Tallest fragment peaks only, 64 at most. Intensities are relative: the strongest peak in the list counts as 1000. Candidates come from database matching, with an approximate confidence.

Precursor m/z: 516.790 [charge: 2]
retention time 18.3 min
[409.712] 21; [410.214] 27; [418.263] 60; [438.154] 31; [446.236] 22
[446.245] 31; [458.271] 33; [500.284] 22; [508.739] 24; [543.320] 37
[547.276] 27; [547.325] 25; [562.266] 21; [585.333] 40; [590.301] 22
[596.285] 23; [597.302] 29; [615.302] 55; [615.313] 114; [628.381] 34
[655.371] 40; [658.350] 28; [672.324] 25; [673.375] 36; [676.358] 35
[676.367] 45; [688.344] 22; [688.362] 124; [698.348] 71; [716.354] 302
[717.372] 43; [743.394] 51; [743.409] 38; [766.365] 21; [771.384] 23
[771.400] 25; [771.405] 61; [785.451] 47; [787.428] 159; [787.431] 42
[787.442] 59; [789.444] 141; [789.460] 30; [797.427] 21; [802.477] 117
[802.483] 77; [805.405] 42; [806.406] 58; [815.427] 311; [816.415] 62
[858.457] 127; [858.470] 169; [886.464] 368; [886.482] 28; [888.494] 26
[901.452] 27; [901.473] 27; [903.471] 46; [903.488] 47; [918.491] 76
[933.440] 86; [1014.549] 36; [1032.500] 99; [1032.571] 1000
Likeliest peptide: TEIRDTVAK, very high, 99%
Molecular formula: C43H77N13O16
Theoretical neutral mass: 1031.5611 Da
Matched intensity: 56%
From protein: Acetyl-coenzyme A carboxylase carboxyl transferase subunit beta (accD, A0A3M7LE86)
Taxon: Chryseobacterium nematophagum
Order not shown by the fragments: T1-E2, I3-R4
Ions assigned: {"418.263": "y4", "500.284": "b4", "597.302": "b5-18", "615.313": "b5", "688.362": "a6", "698.348": "b6-18", "716.354": "b6", "785.451": "y7-17", "787.431": "a7", "797.427": "b7-18", "802.477": "y7", "815.427": "b7", "858.470": "a8", "886.464": "b8", "1032.571": "precursor"}

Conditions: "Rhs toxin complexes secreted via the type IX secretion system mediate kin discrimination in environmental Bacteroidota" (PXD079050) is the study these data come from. The analysed material came from Chryseobacterium nematophagum. Sample details: material: culture supernatant (secreted proteins); time: overnight culture; extract: TCA precipitation. Digestion was done with trypsin. Measured on timsTOF HT.